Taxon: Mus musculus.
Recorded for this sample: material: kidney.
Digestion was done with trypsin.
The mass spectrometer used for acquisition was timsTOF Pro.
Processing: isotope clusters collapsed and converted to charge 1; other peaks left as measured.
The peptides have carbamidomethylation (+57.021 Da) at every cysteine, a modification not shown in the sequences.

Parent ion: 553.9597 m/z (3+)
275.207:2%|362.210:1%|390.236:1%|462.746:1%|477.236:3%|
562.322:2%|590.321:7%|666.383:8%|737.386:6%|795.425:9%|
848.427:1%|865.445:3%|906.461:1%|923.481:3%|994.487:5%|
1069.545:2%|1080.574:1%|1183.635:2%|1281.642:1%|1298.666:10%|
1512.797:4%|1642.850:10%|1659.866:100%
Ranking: {"FK[hydroxyisobutyryl]DIFQEIYDKK": "weak, 45%"}
Observed mass: 1658.857 Da
Annotation:
y2	275.207
b2	362.210
y3	390.236
b3	477.236
a4	562.322
b4	590.321
y5	666.383
b5	737.386
y6	795.425
b6-NH3	848.427
b6	865.445
y7-NH3	906.461
y7	923.481
b7	994.487
y9	1183.635
y10-NH3	1281.642
y10	1298.666
y11	1512.797
prec	1659.866